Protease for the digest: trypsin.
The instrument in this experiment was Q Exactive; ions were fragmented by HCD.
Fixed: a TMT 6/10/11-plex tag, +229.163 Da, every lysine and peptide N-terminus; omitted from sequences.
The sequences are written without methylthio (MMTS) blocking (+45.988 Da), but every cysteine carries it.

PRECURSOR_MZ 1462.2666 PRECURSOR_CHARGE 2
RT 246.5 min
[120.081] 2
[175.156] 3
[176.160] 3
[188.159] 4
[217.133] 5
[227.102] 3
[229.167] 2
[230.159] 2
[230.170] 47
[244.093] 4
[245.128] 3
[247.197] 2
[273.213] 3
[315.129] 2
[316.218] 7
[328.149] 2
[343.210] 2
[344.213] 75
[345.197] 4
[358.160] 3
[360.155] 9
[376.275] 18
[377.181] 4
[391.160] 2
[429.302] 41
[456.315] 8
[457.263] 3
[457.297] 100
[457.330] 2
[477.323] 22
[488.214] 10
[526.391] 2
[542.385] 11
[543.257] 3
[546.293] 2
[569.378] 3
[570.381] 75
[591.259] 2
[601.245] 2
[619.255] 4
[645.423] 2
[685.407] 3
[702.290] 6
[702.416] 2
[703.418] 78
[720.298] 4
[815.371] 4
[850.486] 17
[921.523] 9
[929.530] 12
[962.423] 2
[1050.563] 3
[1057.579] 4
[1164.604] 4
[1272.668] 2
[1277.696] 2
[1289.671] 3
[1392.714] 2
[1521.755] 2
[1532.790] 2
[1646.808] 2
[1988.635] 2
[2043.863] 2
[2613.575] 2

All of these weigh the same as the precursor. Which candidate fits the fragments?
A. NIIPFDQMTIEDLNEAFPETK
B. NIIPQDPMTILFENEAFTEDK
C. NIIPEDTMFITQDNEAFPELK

A: NIIPFDQMTIEDLNEAFPETK. b and y ions matched in the spectrum: 16 for A, 4 for B and 4 for C.

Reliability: near certain, 99%
Fragment matches:
Imm-F	120.08
internal-PF-CO	217.13
internal-PE	227.10
whole tag	230.17
internal-DQ	244.09
internal-PF	245.13
internal-NEA	315.13
a1	316.22
internal-PET	328.15
b1	344.21
internal-IED	358.16
internal-PFD	360.16
y1	376.28
internal-FDQ	391.16
a2	429.30
b2	457.30
y2	477.32
internal-PFDQ	488.21
a3	542.39
b3	570.38
internal-PFDQM	619.26
y4-H2O	685.41
y4	703.42
internal-PFDQMT	720.30
y5	850.49
y6	921.52
b6	929.53
y7	1050.56
b7	1057.58
y8	1164.60
y9	1277.70
b9	1289.67
y10	1392.71
y11	1521.76